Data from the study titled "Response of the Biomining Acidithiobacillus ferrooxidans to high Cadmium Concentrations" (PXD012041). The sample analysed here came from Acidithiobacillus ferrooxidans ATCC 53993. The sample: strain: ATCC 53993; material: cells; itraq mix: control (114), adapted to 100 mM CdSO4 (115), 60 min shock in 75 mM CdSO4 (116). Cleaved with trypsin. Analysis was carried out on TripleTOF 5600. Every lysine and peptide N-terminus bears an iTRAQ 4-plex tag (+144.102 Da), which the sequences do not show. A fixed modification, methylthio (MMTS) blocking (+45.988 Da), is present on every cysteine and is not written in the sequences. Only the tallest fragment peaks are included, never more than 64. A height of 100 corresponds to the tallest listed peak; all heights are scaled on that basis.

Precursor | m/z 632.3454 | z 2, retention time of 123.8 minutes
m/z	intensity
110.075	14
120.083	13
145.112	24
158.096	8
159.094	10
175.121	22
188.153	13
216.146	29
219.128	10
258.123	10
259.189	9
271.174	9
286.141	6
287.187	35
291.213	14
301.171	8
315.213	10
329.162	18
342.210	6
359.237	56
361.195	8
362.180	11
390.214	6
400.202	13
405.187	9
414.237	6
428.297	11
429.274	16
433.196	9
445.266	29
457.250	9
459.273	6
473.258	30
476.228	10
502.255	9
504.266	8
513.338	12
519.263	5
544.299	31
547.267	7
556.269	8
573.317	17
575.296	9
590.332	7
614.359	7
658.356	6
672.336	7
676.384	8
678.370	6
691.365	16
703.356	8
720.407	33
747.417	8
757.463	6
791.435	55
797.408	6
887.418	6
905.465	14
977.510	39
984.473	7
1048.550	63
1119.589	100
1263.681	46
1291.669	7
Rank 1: AAWAFVDALR
Reliability: 0.99
Mods: only the fixed ones | Molecular formula: C57[13C]3H90N15[15N]O14 | Theoretical neutral mass: 1262.6893 Da | Precursor mass error: -10.4 ppm | Share of listed intensity explained: 53% | Backbone bonds with an ion: 7 of 9 | Protein's organism: Acidithiobacillus ferrooxidans | Precursor neutral mass: 1262.676 Da | Residues the ladder does not order: V6-D7, A8-L9
Ions assigned:
110.075	14	n/a
120.083	13	immonium F
145.112	24	n/a
158.096	8	n/a
159.094	10	immonium W
175.121	22	y1
188.153	13	a1
216.146	29	b1
219.128	10	n/a
258.123	10	internal AW
259.189	9	a2
271.174	9	y2-NH3
286.141	6	internal VDA
287.187	35	b2
291.213	14	n/a
301.171	8	n/a
315.213	10	n/a
329.162	18	internal AWA
342.210	6	y3-NH3
359.237	56	y3
361.195	8	n/a
362.180	11	n/a
390.214	6	n/a
400.202	13	n/a
405.187	9	n/a
414.237	6	n/a
428.297	11	n/a
429.274	16	n/a
433.196	9	n/a
445.266	29	a3
457.250	9	n/a
459.273	6	n/a
473.258	30	b3
476.228	10	internal AWAF
502.255	9	n/a
504.266	8	n/a
513.338	12	n/a
519.263	5	n/a
544.299	31	b4
547.267	7	n/a
556.269	8	n/a
573.317	17	n/a
575.296	9	n/a
590.332	7	n/a
614.359	7	n/a
658.356	6	n/a
672.336	7	n/a
676.384	8	n/a
678.370	6	n/a
691.365	16	b5
703.356	8	n/a
720.407	33	y6
747.417	8	n/a
757.463	6	n/a
791.435	55	y7
797.408	6	n/a
887.418	6	n/a
905.465	14	b7
977.510	39	y8
984.473	7	n/a
1048.550	63	y9
1119.589	100	n/a
1263.681	46	n/a
1291.669	7	n/a